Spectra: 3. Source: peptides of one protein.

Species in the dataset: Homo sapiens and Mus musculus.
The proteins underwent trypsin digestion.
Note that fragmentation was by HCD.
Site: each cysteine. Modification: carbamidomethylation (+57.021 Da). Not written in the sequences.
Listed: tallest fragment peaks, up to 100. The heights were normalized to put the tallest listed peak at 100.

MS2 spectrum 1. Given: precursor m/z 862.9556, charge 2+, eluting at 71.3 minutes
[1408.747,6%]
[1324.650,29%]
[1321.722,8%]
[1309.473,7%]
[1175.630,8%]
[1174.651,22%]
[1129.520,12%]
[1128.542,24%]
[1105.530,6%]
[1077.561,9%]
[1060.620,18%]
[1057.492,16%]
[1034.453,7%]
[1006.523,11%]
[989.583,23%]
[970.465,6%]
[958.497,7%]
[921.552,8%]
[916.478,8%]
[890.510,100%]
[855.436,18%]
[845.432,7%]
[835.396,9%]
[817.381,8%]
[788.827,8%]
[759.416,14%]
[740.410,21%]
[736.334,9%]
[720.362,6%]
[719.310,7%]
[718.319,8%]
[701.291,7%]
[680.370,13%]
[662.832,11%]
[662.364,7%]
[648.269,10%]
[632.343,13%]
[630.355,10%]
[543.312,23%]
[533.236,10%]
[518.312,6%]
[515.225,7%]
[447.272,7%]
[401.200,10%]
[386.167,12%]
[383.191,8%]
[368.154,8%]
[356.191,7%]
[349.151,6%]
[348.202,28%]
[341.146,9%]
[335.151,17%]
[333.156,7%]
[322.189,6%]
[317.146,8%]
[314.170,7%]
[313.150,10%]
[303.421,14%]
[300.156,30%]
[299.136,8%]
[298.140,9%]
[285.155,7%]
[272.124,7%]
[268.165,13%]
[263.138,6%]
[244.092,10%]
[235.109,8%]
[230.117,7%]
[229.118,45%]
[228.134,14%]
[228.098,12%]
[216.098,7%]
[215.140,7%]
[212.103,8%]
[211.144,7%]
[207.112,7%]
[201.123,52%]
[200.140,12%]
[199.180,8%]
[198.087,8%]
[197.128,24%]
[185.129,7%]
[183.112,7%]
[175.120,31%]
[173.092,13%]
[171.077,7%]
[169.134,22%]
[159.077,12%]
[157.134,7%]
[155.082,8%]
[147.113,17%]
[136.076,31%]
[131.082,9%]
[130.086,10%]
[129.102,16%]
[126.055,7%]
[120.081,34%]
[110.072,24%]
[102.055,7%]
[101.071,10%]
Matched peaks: imm H at 110.072, imm F at 120.081, a2 at 131.082, b2 at 159.077, b3-H2O at 198.087, b3 at 216.098, AVP internal at 268.165, NAV internal at 285.155, b4-H2O at 299.136, PNT internal at 313.150, b4 at 317.146, FNA internal at 333.156, PLH internal at 348.202, SFN internal at 349.151, b5-H2O at 386.167, VPLH internal at 447.272, b6-H2O at 533.236, y5 at 543.312, b7-NH3 at 648.269, y6-H2O at 662.364, y6 at 680.370, b8-H2O at 718.319, b8-NH3 at 719.310, b8 at 736.334, b9-H2O at 817.381, b9 at 835.396, y8 at 890.510, y9 at 989.583, y10 at 1060.620, y11 at 1174.651, y12 at 1321.722, y13 at 1408.747
Peptide call: ASGTSFNAVPLHPNTVL (prob. 99%)

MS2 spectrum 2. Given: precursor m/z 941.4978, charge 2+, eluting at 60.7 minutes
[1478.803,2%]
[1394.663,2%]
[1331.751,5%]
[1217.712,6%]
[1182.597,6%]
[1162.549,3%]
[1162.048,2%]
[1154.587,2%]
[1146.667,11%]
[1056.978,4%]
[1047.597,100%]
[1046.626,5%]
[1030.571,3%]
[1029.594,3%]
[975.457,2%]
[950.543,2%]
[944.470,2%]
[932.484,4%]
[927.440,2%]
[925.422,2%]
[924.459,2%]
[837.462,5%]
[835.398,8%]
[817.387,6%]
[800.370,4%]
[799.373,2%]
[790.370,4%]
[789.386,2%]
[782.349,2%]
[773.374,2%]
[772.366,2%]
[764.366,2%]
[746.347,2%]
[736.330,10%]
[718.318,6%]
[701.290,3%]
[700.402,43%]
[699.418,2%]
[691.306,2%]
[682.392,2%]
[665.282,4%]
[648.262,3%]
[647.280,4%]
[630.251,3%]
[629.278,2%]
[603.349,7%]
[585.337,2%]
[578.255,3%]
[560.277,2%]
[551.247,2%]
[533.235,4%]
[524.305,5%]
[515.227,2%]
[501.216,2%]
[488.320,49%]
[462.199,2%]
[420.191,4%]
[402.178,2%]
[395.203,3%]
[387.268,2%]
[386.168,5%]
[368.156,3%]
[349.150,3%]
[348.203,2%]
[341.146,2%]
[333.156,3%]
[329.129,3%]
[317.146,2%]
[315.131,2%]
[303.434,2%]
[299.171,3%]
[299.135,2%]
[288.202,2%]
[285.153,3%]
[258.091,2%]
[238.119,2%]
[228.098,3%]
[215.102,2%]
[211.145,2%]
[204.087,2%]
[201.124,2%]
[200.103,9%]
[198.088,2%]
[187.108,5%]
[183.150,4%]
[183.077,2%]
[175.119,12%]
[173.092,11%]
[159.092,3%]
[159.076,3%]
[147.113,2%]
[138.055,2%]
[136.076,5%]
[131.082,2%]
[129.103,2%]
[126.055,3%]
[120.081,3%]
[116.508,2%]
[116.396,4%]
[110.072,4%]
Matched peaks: imm H at 110.072, imm F at 120.081, a2 at 131.082, b2 at 159.076, y1 at 175.119, PL-CO internal at 183.150, b3-H2O at 198.088, TV internal at 201.124, PL internal at 211.145, y2 at 288.202, b4-H2O at 299.135, b4 at 317.146, FNA internal at 333.156, PLH internal at 348.203, SFN internal at 349.150, b5-H2O at 386.168, y3 at 387.268, SFNA internal at 420.191, y4 at 488.320, y9 2+ at 524.305, b6-H2O at 533.235, b6 at 551.247, y5-H2O at 585.337, y5 at 603.349, b7-H2O at 647.280, b7-NH3 at 648.262, b7 at 665.282, y6-H2O at 682.392, y6 at 700.402, b8-H2O at 718.318, b8 at 736.330, b16-NH3 2+ at 789.386, b9-H2O at 817.387, b9 at 835.398, y7 at 837.462, prec-H2O 2+ at 932.484, y8 at 950.543, y9-H2O at 1029.594, y9-NH3 at 1030.571, y9 at 1047.597, y10 at 1146.667, b12 at 1182.597, y11 at 1217.712, y12 at 1331.751, b14 at 1394.663, y13 at 1478.803
Peptide call: ASGTSFNAVPLHPN[Deamidated]TVLR (prob. 99%)

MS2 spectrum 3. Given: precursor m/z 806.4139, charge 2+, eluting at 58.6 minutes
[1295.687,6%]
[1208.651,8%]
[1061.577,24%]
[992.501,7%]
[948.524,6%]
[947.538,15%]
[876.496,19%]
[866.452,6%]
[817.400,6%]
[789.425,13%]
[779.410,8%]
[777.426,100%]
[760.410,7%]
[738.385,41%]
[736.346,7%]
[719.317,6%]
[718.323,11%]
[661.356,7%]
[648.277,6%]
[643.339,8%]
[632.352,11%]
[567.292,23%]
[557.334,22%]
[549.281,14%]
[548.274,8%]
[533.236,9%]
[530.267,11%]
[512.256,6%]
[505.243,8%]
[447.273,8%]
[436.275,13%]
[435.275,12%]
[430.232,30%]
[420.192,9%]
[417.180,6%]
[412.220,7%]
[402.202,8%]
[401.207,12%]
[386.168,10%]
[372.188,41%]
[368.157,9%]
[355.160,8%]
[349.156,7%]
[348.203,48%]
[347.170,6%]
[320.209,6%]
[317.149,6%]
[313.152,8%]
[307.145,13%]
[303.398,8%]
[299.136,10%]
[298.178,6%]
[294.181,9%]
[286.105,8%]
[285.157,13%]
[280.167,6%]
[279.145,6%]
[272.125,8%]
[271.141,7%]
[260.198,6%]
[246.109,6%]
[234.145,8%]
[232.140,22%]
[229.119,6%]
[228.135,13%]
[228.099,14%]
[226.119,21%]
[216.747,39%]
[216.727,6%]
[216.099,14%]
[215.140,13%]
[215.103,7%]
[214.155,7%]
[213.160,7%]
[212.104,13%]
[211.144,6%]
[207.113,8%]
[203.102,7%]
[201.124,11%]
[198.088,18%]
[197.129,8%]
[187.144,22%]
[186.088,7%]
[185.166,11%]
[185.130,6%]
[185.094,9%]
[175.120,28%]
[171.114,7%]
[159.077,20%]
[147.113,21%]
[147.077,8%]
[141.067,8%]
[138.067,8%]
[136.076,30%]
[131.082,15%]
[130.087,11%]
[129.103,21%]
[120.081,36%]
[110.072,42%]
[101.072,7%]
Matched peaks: imm H at 110.072, imm F at 120.081, a2 at 131.082, b2-H2O at 141.067, b2 at 159.077, b3-H2O at 198.088, y2-H2O at 201.124, b3 at 216.099, SGT-H2O internal at 228.099, SGT internal at 246.109, NAV internal at 285.157, b4-H2O at 299.136, PNT internal at 313.152, b4 at 317.149, PLH internal at 348.203, b5-H2O at 386.168, y4-H2O at 412.220, SFNA internal at 420.192, y4 at 430.232, VPLH internal at 447.273, b6-H2O at 533.236, y5-H2O at 549.281, y5 at 567.292, b8-H2O at 718.323, y7-NH3 at 760.410, y7 at 777.426, y8 at 876.496, y9 at 947.538, y10 at 1061.577, y11 at 1208.651, y12 at 1295.687
Peptide call: ASGTSFNAVPLHPNTV (prob. 99%)

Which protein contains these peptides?
Zymogen granule membrane protein 16 (Zg16, Q8K0C5, Mus musculus).

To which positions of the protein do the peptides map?
ASGTSFNAVPLHPNTV (123-138), ASGTSFNAVPLHPNTVL (123-139), ASGTSFNAVPLHPNTVLR (123-140).

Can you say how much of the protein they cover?
They cover 11% of the protein, 18 of its 167 residues.